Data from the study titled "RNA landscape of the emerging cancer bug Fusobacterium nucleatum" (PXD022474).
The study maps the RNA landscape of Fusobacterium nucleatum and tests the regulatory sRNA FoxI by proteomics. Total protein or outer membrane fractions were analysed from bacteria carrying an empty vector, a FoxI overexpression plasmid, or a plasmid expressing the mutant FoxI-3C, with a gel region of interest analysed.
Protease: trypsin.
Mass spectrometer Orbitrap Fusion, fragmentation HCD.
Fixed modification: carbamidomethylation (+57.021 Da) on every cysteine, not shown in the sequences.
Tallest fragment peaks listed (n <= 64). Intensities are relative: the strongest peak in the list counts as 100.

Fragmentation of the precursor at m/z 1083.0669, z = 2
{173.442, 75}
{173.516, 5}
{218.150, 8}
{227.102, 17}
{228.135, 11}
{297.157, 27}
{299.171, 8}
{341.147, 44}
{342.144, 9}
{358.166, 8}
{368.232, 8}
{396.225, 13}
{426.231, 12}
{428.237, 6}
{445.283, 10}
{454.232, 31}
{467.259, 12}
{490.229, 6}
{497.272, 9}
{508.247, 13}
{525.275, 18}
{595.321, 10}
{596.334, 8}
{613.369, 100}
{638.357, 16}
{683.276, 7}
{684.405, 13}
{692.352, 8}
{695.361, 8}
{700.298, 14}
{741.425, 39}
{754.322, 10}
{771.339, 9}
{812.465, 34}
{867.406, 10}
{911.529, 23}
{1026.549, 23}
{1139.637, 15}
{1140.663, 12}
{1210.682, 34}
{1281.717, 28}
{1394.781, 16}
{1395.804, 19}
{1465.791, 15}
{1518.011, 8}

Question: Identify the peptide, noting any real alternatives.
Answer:
#1 DMPENLALAALDVAGAPAQVAK (very strong)

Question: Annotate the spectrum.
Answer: 218.150 is y2 | 227.102 is internal PE | 228.135 is internal NL | 297.157 is internal PAQ | 299.171 is internal NLA | 341.147 is internal PEN | 396.225 is internal PAQV | 445.283 is y4 | 454.232 is internal PENL | 467.259 is internal PAQVA | 596.334 is y6-NH3 | 613.369 is y6 | 683.276 is b6-NH3 | 684.405 is y7 | 700.298 is b6 | 741.425 is y8 | 771.339 is b7 | 812.465 is y9 | 867.406 is b8-NH3 | 911.529 is y10 | 1026.549 is y11 | 1139.637 is y12 | 1210.682 is y13 | 1281.717 is y14 | 1394.781 is y15

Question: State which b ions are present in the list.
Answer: b6 and b7.

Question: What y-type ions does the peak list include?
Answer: y2, y4, y6, y7, y8, y9, y10, y11, y12, y13, y14 and y15.

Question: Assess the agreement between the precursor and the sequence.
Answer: Theoretical m/z 1083.0672; mass error -0.3 ppm.